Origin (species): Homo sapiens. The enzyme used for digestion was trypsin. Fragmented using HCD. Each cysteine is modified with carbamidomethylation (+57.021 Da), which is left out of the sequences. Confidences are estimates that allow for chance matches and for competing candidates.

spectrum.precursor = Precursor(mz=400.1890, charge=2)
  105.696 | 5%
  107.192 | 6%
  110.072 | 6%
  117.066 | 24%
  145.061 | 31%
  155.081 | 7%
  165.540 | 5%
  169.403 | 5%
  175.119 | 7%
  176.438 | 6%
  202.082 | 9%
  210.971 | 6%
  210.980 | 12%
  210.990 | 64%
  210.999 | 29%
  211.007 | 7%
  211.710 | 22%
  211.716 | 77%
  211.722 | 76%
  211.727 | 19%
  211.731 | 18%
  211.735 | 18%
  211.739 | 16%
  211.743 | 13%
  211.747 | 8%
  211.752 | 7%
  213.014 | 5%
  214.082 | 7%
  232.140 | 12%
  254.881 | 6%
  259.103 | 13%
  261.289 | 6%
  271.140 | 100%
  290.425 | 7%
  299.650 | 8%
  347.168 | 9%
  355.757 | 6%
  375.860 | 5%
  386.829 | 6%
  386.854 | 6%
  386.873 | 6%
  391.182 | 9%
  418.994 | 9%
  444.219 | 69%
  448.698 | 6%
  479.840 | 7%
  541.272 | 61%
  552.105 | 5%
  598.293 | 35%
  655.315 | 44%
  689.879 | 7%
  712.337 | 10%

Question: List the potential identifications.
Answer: SGGGPPN(deam)GR - firm

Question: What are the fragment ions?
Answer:
a2: 117.066
b2: 145.061
int(GP): 155.081
y1: 175.119
b3: 202.082
y2: 232.140
b4: 259.103
y5^2: 271.140
y6^2: 299.650
y3: 347.168
precursor-H2O^2: 391.182
y4: 444.219
y5: 541.272
y6: 598.293
y7: 655.315
y8: 712.337

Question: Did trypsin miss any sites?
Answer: Count: 0.

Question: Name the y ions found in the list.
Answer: y1, y2, y3, y4, y5, y6, y7 and y8.